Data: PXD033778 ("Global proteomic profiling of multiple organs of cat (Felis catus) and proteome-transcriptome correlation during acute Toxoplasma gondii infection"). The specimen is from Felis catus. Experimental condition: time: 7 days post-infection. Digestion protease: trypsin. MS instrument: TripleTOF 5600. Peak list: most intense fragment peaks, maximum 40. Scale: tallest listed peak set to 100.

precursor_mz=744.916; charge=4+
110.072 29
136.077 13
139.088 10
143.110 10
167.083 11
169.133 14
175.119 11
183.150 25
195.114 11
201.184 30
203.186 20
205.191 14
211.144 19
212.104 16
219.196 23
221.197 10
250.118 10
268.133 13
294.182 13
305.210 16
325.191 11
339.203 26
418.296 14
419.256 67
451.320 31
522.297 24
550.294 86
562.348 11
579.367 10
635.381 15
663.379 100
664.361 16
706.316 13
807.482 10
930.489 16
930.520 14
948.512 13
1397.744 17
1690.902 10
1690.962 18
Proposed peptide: [iTRAQ8plex]-NMLPSTPLQPPVPNLHEDIQK[iTRAQ8plex]
Reliability: 90%
Mods: an iTRAQ 8-plex tag on the N-terminus and an iTRAQ 8-plex tag on K21
Formula: C119[13C]14H218N34[15N]2O38S
Bond coverage: 9 of 20
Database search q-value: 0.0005
Protein match: SEC24 homolog A, COPII coat complex component (SEC24A, A0ABI7ZL66)
Residues: 364-384
Measured neutral mass: 2975.635 Da
Annotation:
110.072 29 H immonium
136.077 13 ?
139.088 10 ?
143.110 10 ?
167.083 11 ?
169.133 14 ?
175.119 11 ?
183.150 25 internal LP-CO
195.114 11 internal PP
201.184 30 ?
203.186 20 ?
205.191 14 ?
211.144 19 internal LP
212.104 16 internal PN
219.196 23 ?
221.197 10 ?
250.118 10 ?
268.133 13 ?
294.182 13 internal PPV
305.210 16 tag ion
325.191 11 ?
339.203 26 internal PLQ
418.296 14 ?
419.256 67 b1
451.320 31 y1
522.297 24 a2
550.294 86 b2
562.348 11 y2-NH3
579.367 10 y2
635.381 15 a3
663.379 100 b3
664.361 16 ?
706.316 13 internal PNLHED
807.482 10 y4
930.489 16 b6-H2O
930.520 14 ?
948.512 13 b6
1397.744 17 y9
1690.902 10 ?
1690.962 18 y12